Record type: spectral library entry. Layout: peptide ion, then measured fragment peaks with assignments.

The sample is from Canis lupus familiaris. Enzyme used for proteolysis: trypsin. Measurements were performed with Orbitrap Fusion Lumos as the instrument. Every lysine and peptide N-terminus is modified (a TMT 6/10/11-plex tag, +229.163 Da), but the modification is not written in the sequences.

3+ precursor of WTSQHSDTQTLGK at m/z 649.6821
110.071 61 imm H
173.149 3
203.066 3 internal SD
225.098 5 internal HS
230.113 7 internal TQ
230.170 53 cleaved tag
340.125 7 internal HSD
376.276 21 y1
388.255 5 a1
416.250 10 b1
423.162 3
426.720 4
433.264 4
433.297 86 y2
517.298 15 b2
519.239 4
546.382 52 y3
550.829 4
560.304 3
569.267 8
576.332 4 a3
586.320 9 b3-H2O
604.331 29 b3
617.873 27
621.356 17
628.309 5
629.418 6 y4-H2O
636.814 3
638.339 4
644.013 5 parent-NH3+++
647.429 54 y4
686.386 4
704.393 29 a4
714.378 14 b4-H2O
732.388 100 b4
758.464 11 y5-NH3
775.488 16 y5
824.428 5
841.453 13 a5
858.528 6 y6-H2O
869.448 35 b5
876.537 13 y6
887.953 4
910.472 5
928.483 7 a6
938.470 4 b6-H2O
956.480 12 b6
974.544 6 y7-NH3
991.562 13 y7
1053.496 14 b7-H2O
1061.567 4 y8-NH3
1071.508 47 b7
1078.598 13 y8
1086.667 3
1143.618 10
1154.545 21 b8-H2O
1172.559 14 b8
1189.578 5
1232.734 12
1282.601 8 b9-H2O
1298.738 79
1300.611 6 b9
1357.634 4
1383.652 8 b10-H2O
Reliability: very high, 99%

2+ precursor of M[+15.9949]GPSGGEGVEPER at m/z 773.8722
131.650 1
162.512 1
173.150 2
175.118 8 y1
181.218 1
199.107 2
227.103 2
230.170 9 cleaved tag
285.212 4
313.208 3
317.224 2
365.049 2
370.230 4 b2-CH4SO
377.205 4 b1
381.588 2
384.187 9 y3-NH3
401.214 18 y3
434.225 2 b2
530.258 2 y4
686.346 7 y6
698.858 4
732.866 3
766.360 3
797.398 4 b7-CH4SO
854.418 5 b8-CH4SO
872.415 2 y8
925.493 4
929.433 3 y9
953.489 5 b9-CH4SO
1054.530 3
1082.534 10 b10-CH4SO
1111.503 4
1113.516 5 y11
1170.538 12 y12
1179.161 2
1222.678 2
1243.640 2
1253.574 5
1308.619 3 b12-CH4SO
1324.617 7
1327.625 9
1482.740 100
Reliability: very high, 99%

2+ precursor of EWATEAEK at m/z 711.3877
110.071 3
150.539 3
156.120 3
159.092 4 imm W
173.149 8
175.119 4
176.159 12
183.018 3
186.153 5
188.159 10
218.150 4
230.170 100 cleaved tag
230.873 3
258.124 5 internal WA
264.307 3
287.213 3
290.239 4
299.227 3
305.570 3
313.244 4
331.217 27 a1
359.212 77 b1
362.451 4
376.276 55 y1
401.792 3
505.318 24 y2
517.297 16 a2
545.292 42 b2
574.555 4
576.355 45 y3
588.337 8 a3
616.328 39 b3
634.183 4
649.319 6
673.348 5
684.733 7
689.380 11 a4
693.402 4
699.369 6 b4-H2O
705.398 22 y4
717.377 30 b4
806.446 39 y5
818.426 10 a5
846.420 46 b5
859.274 4
859.475 4 y6-H2O
877.484 36 y6
889.453 6
903.017 4
906.434 6
917.458 25 b6
1018.504 6 a7
1046.500 26 b7
1063.561 44 y7
1064.514 15
1174.593 6
1192.603 17
1223.627 5
1245.639 6
1246.622 13
1249.634 6
1263.642 57
1266.652 24
1403.754 11
Reliability: very high, 99%

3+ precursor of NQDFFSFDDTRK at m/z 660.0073
120.080 21 imm F
173.149 6
175.119 7
186.153 4
207.112 4 internal FS-CO
227.066 3
230.170 68 cleaved tag
235.108 5 internal FS
236.963 4
241.130 4
248.180 6
276.166 15
288.203 19
295.202 4
308.703 4 y3-NH3++
316.218 5 a1
329.237 4
344.213 11 b1
364.770 3
376.276 37 y1
447.313 10
452.731 3
472.272 8 b2
478.309 8
515.312 4
517.332 5
535.339 6
549.797 5
549.939 4
561.402 5
587.299 48 b3
616.400 8 y3-NH3
633.424 100 y3
636.356 4
646.392 4
651.371 6
654.334 7 parent-NH3+++
674.358 5
731.427 7 y4-NH3
734.368 21 b4
745.364 5 y10-NH3++
748.449 8 y4
818.409 6
844.376 4
846.459 5 y5-NH3
853.447 7
875.426 5
881.435 9 b5
915.434 4
968.467 9 b6
1014.539 9
1080.545 4 y7-NH3
1230.570 11 b8
1241.189 4
1244.659 5
1345.592 14 b9
1391.714 15 y9
1507.771 5
1620.751 12
1668.793 5
1733.855 4
1805.858 8
1820.887 9
1823.888 35
Reliability: very high, 99%

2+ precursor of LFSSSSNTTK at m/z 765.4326
102.769 2
108.145 2
119.846 2
136.935 2
140.097 2
141.373 2
155.126 3
159.328 3
173.149 10
175.119 3
176.160 3
186.153 6
225.961 3
230.170 100 cleaved tag
242.956 3
248.181 6
265.561 3
315.260 24 a1
329.239 5
343.255 41 b1
375.215 3
376.276 25 y1
408.004 3
462.328 6 a2
477.325 14 y2
490.324 17 b2
545.472 3
577.356 10 b3
664.387 7 b4
692.413 7 y4
723.423 3
743.421 9
750.432 7
779.452 8 y5
838.455 4 b6
866.482 12 y6
924.496 4 a7
952.496 14 b7
1025.547 5 a8
1040.546 20 y8
1053.545 8 b8
1128.837 3
1136.591 4 b9-H2O
1154.599 4 b9
1169.596 5 y9-H2O
1172.605 5
1187.613 22 y9
1227.243 3
1300.707 8
1331.744 4
1356.735 5
1357.728 11
1358.707 5
1371.738 6
1372.738 14
1374.748 38
1468.890 3
1511.855 17
Reliability: very high, 99%